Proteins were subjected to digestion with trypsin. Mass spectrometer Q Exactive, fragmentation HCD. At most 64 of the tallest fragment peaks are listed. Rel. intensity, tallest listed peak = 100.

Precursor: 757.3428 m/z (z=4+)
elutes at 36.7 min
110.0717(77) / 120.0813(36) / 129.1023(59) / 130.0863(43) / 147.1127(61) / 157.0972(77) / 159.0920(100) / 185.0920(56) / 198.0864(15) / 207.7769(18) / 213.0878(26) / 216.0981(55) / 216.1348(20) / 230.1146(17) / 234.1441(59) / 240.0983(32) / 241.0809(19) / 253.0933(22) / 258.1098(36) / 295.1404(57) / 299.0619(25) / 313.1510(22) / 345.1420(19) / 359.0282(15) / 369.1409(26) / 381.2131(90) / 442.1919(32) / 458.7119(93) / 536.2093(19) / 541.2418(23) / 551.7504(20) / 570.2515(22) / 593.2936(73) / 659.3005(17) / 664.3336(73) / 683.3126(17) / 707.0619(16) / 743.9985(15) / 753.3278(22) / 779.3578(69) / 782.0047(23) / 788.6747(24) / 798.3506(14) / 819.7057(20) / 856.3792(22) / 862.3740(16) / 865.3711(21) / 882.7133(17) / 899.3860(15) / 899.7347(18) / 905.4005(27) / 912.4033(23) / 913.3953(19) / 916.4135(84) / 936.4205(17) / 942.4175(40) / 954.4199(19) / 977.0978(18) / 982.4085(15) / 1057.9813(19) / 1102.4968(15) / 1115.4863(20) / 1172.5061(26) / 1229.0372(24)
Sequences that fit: {"PSQEQLDDIDRPAEDNTWHDAPDFSK": 0.90}
Mods: none
Chemical formula: C129H188N36O49
Theoretical neutral mass: 3025.3326 Da
Precursor error: +3.1 ppm
Intensity explained: 83%
Precursor neutral mass: 3025.342 Da
Order not fixed by the main ion series: I9-R11, P12-D15, P22-D23
Labelled peaks:
m/z 110.0717: imm. H
m/z 120.0813: imm. F
m/z 129.1023: y1-H2O
m/z 130.0863: y1-NH3
m/z 147.1127: y1
m/z 157.0972: a2
m/z 159.0920: imm. W
m/z 185.0920: b2
m/z 198.0864: internal SQ-H2O
m/z 213.0878: internal PD
m/z 216.0981: internal SQ
m/z 216.1348: y2-H2O
m/z 230.1146: internal QE-CO
m/z 234.1441: y2
m/z 240.0983: internal QE-H2O
m/z 253.0933: internal HD
m/z 258.1098: internal QE
m/z 295.1404: b3-H2O
m/z 313.1510: b3
m/z 345.1420: internal SQE
m/z 381.2131: y3
m/z 442.1919: b4
m/z 458.7119: y8++
m/z 551.7504: y9++
m/z 570.2515: b5
m/z 593.2936: y5
m/z 659.3005: y11++
m/z 664.3336: y6
m/z 779.3578: y7
m/z 782.0047: y20+++
m/z 798.3506: b7
m/z 819.7057: y21+++
m/z 856.3792: y15-H2O++
m/z 865.3711: y15++
m/z 882.7133: b23+++
m/z 899.3860: y8-NH3
m/z 905.4005: y23+++
m/z 912.4033: b16++
m/z 913.3953: b8
m/z 916.4135: y8
m/z 954.4199: b17-NH3++
m/z 977.0978: y25+++
m/z 1102.4968: y9
m/z 1115.4863: b19-H2O++
m/z 1172.5061: y20++
m/z 1229.0372: y21++